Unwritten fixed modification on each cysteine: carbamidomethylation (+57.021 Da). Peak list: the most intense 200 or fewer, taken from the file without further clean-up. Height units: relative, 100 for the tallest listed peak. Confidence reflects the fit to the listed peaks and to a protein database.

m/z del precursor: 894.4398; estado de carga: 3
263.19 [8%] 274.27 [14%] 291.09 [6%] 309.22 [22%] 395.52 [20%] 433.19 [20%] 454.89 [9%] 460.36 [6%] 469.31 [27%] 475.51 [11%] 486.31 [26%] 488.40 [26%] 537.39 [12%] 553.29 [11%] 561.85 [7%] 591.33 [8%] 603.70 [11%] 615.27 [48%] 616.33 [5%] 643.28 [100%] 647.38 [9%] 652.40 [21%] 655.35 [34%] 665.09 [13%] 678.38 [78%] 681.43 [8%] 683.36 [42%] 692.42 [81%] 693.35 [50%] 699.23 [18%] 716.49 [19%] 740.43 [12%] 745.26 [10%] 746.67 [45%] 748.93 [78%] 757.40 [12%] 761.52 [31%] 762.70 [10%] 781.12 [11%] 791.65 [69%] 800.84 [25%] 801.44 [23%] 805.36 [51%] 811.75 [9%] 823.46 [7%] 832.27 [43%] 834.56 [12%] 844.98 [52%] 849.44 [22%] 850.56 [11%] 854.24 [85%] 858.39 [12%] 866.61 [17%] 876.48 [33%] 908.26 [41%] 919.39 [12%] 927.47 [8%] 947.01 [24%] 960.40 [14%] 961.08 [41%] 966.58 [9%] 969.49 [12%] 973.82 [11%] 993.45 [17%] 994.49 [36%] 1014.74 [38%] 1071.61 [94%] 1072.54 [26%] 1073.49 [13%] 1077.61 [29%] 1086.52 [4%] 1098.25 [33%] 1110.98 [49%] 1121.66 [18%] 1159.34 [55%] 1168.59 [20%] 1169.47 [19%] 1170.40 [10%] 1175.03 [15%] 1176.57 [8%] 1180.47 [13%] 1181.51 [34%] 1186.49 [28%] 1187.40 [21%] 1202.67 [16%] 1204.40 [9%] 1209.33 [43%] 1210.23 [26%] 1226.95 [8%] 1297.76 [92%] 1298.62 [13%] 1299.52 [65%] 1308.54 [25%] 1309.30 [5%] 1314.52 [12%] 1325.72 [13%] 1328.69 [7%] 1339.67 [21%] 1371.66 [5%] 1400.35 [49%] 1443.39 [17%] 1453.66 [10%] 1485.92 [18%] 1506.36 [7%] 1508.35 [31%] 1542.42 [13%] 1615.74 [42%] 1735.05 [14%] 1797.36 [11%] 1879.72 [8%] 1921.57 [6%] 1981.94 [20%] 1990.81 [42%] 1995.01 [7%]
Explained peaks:
* 263.19 = b2
* 454.89 = y8(2+)
* 460.36 = y4
* 469.31 = b4-H2O
* 643.28 = b11(2+)
* 683.36 = y18(3+) or b12-H2O(2+)
* 692.42 = b12(2+)
* 699.23 = y12(2+)
* 748.93 = b13(2+)
* 761.52 = y7
* 762.70 = y7 M+1
* 805.36 = b14(2+)
* 908.26 = y8
* 960.40 = b16(2+)
* 993.45 = b8
* 1071.61 = y9
* 1072.54 = y9 M+1
* 1110.98 = b19(2+)
* 1297.76 = y11
* 1298.62 = y11 M+1
First choice: YVSHFETEGPHVLLYFDSVPTSR at M+1
Estimated probability: 0.80
Lower-ranked matches: YVSHFETEGPHVLLYFDSVPTSR[Deamidated], probability 0.05
Either deamidation, or the instrument picked a heavier isotope.
Measured neutral mass: 2680.298 Da (M+1 peak)

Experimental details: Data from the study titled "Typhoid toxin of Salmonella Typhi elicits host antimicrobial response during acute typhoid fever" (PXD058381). The analysed material came from Homo sapiens. Plasma immunodepleted of 14 abundant proteins (MARS-14), acetone precipitated, S-Trap trypsin digestion; nanoLC (125 min gradient, C18) on Orbitrap Elite, label-free quantification with MaxQuant. Recorded for this sample: material: blood plasma, immunodepleted of 14 abundant proteins. The peptides come from proteins digested with trypsin. Recorded with CID fragmentation (instrument: LTQ Orbitrap Elite). MS2 resolution: low (0.5 m/z tolerance).